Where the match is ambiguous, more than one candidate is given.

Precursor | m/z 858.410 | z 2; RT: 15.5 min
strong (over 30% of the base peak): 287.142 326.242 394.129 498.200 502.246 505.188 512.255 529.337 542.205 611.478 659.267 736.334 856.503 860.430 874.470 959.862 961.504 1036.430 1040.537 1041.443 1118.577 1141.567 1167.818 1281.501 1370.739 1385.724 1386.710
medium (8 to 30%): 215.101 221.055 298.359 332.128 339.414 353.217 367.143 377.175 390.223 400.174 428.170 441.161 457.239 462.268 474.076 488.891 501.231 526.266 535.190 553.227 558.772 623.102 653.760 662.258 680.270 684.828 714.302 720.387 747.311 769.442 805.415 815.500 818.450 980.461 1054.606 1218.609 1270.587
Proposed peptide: SENPAAANSLETDGLAR 0.90
Elemental formula: C69H114N22O29; Theoretical neutral mass: 1714.8122 Da; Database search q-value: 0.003; Measured neutral mass: 1714.805 Da; Residues the ladder does not order: S1-N3, A5-N8, L10-R17
Peaks accounted for: b4+ = 428.170, b6-NH3+ = 553.227, y14-NH3++ = 684.828, y8+ = 874.470, y9+ = 961.504, y14+ = 1385.724

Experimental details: This one is from Triticum aestivum. Sample conditions: strain: Kazanskaya Yubileinaya; material: root tips; extract: water-soluble proteins, in-gel trypsin digest of excised gel band. Digestion enzyme: trypsin. Analysis was carried out on timsTOF Pro 2.